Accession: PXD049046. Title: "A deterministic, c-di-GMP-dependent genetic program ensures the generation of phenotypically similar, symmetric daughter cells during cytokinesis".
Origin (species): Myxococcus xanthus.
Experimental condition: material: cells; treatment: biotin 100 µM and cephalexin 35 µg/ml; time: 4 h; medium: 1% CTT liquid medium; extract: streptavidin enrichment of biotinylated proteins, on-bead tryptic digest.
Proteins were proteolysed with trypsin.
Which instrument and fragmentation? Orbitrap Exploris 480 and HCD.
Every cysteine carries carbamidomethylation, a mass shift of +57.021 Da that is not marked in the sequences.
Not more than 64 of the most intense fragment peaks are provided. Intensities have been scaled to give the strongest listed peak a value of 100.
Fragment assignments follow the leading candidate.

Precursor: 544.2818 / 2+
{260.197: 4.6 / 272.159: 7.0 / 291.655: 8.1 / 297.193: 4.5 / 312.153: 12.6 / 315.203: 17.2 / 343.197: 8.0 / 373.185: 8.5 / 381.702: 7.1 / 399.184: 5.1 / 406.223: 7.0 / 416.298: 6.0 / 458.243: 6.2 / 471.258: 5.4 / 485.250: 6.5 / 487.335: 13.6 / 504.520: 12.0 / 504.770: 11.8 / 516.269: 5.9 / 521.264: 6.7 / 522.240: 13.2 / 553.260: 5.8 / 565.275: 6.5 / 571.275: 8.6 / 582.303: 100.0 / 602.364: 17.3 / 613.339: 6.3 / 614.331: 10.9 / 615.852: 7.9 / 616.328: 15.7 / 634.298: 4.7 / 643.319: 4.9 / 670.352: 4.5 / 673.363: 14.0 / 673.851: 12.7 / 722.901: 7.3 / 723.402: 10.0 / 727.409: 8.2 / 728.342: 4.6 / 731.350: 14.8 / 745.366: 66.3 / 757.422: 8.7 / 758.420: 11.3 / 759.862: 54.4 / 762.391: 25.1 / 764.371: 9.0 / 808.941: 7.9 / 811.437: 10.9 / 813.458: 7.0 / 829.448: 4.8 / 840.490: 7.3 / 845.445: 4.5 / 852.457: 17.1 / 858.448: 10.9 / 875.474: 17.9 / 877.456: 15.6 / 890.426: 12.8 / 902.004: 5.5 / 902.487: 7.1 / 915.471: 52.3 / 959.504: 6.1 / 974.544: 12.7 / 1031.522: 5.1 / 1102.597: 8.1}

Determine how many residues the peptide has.
Residue count: 9.

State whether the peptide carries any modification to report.
Nope.

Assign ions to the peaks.
272.159 TGL internal | 291.655 y4^2+ | 315.203 a4 | 343.197 b4 | 373.185 y5^2+ | 458.243 y7^2+ | 485.250 y3 | 565.275 y4-17 | 582.303 y4 | 728.342 y5-17 | 745.366 y5 | 858.448 y6 | 915.471 y7

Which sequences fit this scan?
ATGLYPYFR
Confidence: 0.99
Apparently also in the isolation window: SAPDVSTAVDKQVLCDALRK, charge 4, m/z 544.04; its peaks: 416.298 y3 | 487.335 y4 | 602.364 y5 | 762.391 y6 | 875.474 y7 | 974.544 y8 | 1102.597 y9